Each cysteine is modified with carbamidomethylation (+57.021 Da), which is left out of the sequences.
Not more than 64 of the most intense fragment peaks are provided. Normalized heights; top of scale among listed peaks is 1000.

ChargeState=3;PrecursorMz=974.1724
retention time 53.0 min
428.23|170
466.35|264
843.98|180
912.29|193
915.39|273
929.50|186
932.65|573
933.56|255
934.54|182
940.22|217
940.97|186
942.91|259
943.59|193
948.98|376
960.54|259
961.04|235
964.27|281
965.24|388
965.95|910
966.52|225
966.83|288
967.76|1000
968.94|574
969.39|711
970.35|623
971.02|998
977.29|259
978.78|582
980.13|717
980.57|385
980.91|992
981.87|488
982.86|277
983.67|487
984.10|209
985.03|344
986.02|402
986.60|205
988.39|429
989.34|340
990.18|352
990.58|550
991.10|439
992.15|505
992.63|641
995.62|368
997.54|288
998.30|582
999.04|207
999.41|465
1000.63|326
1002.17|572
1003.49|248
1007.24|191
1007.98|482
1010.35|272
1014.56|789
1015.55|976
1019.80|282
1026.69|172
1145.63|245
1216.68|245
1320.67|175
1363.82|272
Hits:
#1 IEVEAGDSNVPFTVVFANVGTQDITGIK [60%]
#2 something unlisted [40%]
Observed mass: 2919.495 Da
Annotated peaks: y9 at 932.65, y11 at 1145.63, y12 at 1216.68, y13 at 1363.82, y19++ at 1003.49, b9 at 915.39, b10-NH3 at 997.54, b16-H2O++ at 843.98, b19-H2O++ at 986.02, y9 iso1 at 933.56

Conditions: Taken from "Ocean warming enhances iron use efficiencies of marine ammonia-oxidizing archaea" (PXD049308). Organism of origin: Nitrosopumilus maritimus SCM1. Sample conditions: strain: SCM1; material: whole cells; medium: trace metal clean medium with 1 mM ammonia. Peptides were generated by digestion with trypsin. Instrument for these spectra: Orbitrap Fusion. Expect fragment mass errors of up to 0.5 m/z.